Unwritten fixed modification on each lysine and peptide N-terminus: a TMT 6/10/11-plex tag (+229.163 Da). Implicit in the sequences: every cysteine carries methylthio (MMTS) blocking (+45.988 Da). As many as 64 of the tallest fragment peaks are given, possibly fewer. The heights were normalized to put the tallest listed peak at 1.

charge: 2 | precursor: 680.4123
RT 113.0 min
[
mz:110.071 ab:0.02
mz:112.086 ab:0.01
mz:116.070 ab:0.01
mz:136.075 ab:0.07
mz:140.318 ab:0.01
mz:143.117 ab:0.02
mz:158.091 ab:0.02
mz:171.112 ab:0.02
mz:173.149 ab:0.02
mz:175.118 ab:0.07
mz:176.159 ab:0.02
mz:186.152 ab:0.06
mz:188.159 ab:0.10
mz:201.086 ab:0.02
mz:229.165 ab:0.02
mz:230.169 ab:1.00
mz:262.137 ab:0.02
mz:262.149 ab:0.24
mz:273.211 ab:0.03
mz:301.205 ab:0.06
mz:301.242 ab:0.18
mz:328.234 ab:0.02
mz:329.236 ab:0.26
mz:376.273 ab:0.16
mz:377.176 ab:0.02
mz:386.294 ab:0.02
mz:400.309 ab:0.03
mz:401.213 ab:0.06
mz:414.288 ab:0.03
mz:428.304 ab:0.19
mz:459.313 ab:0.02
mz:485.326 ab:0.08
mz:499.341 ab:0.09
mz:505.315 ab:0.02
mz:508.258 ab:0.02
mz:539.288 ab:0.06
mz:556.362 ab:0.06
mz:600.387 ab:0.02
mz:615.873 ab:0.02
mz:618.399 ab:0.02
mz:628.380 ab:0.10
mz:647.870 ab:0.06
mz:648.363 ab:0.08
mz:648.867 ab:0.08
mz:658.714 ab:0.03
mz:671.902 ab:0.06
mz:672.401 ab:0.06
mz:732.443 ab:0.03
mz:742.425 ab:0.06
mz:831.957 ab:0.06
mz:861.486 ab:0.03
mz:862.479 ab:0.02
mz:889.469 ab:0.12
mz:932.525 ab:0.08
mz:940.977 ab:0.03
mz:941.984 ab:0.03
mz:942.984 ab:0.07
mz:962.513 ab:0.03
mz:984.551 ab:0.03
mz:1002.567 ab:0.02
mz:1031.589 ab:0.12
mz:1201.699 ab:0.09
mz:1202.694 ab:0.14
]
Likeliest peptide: VVAENLEK
ID confidence: firm
Alternatives: none
Modifications: only the fixed ones | Elemental formula: C55[13C]8H108N12[15N]2O18 | Observed mass: 1358.810 Da | Order not fixed by the main ion series: none
Annotation: 376.273 is y1 | 505.315 is y2 | 618.399 is y3 | 732.443 is y4 | 861.486 is y5 | 932.525 is y6 | 1031.589 is y7 | 329.236 is b1 | 428.304 is b2 | 499.341 is b3 | 628.380 is b4 | 742.425 is b5 | 984.551 is b7 | 600.387 is y3-H2O | 301.242 is a1 | 400.309 is a2 | 671.902 is precursor-NH3²⁺ | 230.169 is whole tag | 672.401 is precursor-NH3²⁺ 13C

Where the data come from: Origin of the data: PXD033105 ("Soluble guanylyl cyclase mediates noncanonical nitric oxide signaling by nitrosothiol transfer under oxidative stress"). Species in the dataset: Mus musculus and Rattus norvegicus. Digestion enzyme: trypsin. Instrument = Q Exactive HF.